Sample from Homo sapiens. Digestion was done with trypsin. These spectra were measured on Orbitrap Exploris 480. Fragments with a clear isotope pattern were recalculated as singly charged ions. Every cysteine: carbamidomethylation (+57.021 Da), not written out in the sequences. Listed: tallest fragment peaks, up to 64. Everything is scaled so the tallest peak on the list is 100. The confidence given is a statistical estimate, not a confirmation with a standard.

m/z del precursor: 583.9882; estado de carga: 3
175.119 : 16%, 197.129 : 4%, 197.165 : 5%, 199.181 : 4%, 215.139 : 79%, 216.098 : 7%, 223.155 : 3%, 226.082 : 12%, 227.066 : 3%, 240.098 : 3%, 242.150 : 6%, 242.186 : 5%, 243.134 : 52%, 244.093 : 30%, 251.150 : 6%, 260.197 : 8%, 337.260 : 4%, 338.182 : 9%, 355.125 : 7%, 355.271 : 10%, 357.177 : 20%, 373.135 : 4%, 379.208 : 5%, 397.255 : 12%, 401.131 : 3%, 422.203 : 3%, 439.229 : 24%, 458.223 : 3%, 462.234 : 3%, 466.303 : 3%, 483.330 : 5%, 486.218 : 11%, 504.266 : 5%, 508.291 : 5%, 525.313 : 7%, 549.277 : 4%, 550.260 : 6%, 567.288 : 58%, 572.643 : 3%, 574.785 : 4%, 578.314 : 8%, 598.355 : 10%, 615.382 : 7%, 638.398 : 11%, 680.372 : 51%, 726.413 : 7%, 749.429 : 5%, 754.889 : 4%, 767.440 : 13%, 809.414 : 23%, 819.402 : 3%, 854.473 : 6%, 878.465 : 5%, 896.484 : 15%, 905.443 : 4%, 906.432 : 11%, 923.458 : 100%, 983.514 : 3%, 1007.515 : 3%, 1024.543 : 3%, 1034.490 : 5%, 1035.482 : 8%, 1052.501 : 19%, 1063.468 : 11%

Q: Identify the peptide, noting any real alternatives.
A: KLIQDQQEQ[Deamidated]IQHLK
Assignment confidence: high, 99%

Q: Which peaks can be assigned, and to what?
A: y2 +LK at 260.20, y3 +H at 397.26, y4 +Q at 525.31, y5 +I at 638.40, y6 +Q[Deamidated] at 767.44, y7 +E at 896.48, y8 +Q at 1024.54, y12^2+ at 754.89, b2 +KL at 242.19, b3 +I at 355.27, b4 +Q at 483.33, b5 +D at 598.36, b6 +Q at 726.41, b7 +Q at 854.47, b8 +E at 983.51, y4-NH3 at 508.29, y7-H2O at 878.47, y8-NH3 at 1007.52, y8-NH3^2+ at 504.27, b3-H2O at 337.26, b4-NH3 at 466.30, p-NH3^3+ at 578.31

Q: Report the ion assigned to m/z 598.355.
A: The signal at m/z 598.355 is annotated b5: the first 5 residues (KLIQD), charge 1+.

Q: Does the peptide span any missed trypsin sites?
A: 1 missed, following K1.

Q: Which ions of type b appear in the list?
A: b2, b3, b4, b5, b6, b7 and b8.

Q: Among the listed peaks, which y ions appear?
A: y2, y3, y4, y5, y6, y7, y8 and y12.